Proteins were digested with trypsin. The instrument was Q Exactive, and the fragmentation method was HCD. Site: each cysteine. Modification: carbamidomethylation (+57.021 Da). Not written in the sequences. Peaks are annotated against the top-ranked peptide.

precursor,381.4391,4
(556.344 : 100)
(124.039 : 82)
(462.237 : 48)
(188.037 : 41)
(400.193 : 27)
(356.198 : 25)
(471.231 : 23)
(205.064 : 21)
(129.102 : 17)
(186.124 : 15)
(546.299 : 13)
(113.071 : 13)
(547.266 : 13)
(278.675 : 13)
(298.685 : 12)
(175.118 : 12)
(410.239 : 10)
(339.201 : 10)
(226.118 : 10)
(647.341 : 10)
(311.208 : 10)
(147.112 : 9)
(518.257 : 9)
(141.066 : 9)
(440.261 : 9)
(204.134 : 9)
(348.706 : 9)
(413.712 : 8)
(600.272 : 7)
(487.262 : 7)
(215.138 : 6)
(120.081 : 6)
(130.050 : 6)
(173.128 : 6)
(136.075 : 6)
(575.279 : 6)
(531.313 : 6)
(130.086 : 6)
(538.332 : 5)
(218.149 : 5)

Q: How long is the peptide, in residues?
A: 14 residues long.

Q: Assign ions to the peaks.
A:
175.118 y1
440.261 y4
298.685 y5 2+
356.198 y6 2+
413.712 y7 2+
462.237 y8 2+
400.193 b4
471.231 b5
600.272 b6

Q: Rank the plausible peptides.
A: GRADAEPDDRPAPR
Reliability: very strong
Close rivals: -